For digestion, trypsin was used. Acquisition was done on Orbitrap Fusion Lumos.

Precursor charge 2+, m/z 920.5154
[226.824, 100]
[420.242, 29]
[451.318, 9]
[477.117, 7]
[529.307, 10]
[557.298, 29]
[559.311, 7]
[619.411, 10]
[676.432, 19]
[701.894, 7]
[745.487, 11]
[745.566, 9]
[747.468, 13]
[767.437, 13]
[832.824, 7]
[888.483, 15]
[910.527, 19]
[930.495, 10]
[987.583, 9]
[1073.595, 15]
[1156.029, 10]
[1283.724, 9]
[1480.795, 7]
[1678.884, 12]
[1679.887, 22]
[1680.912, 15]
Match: [TMTpro]-DHPIYYAGPAK[TMTpro] - confident, 99%
Modifications: a TMTpro tag on the N-terminus and a TMTpro tag on K11
Calculated mass: 1839.0176 Da
Mass error: -0.7 ppm
Matched intensity: 44%
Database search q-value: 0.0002
Neutral mass: 1839.016 Da
Fragment annotation: 557.298 (b2+) | 420.242 (b1+) | 676.432 (y4+) | 910.527 (y6+) | 1073.595 (y7+) | 747.468 (y5+) | 767.437 (b4+) | 619.411 (y3+) | 529.307 (a2+) | 930.495 (b5+) | 1283.724 (y9+) | 451.318 (y1+)